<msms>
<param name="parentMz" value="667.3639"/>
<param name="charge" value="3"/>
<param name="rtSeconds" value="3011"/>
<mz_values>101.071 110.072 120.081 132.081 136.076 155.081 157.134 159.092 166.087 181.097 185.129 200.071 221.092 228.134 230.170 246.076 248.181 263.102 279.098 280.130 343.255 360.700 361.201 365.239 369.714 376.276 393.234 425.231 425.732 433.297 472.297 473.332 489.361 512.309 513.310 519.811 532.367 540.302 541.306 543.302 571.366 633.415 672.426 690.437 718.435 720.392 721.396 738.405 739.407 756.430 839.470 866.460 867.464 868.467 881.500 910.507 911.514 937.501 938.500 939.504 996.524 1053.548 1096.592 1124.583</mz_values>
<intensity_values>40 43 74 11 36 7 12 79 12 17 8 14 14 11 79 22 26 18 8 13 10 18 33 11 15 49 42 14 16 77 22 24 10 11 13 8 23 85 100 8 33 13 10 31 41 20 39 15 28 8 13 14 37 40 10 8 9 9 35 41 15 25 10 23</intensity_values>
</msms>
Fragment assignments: 159.09 immonium W, 230.17 cleaved tag, 433.30 y2, 120.08 immonium F, 376.28 y1, 718.44 b4, 136.08 immonium Y, 571.37 b3, 690.44 y5, 1053.55 b7, 1124.58 b8, 532.37 y3, 472.30 b2, 996.52 b6, 633.42 y4, 672.43 y5-H2O, 1096.59 a8, 343.26 b1, 881.50 b5
Candidates:
1. [+229.1629]-LEVFYN[+0.9840]GAWGTVGK[+229.1629]	very likely
Modifications: a TMT 6/10/11-plex tag on the N-terminus, deamidation on N6 and a TMT 6/10/11-plex tag on K14 | Theoretical neutral mass: 1999.0821 Da | Precursor error: -6.1 ppm | Source protein: Scavenger receptor cysteine-rich type 1 protein M130 (CD163, Q86VB7) | Residues: 839-852 | Taxon: Homo sapiens | Order taken from the database: none

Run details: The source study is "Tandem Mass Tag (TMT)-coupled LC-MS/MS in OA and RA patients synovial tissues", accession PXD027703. The material is from Homo sapiens. Experimental condition: run type: fraction series; material: synovial tissue; mixed groups: rheumatoid arthritis pools and osteoarthritis pools; extract: high pH reversed-phase peptide fraction. Digestion of the proteins employed trypsin. Spectra were acquired by HCD fragmentation; the instrument was Q Exactive.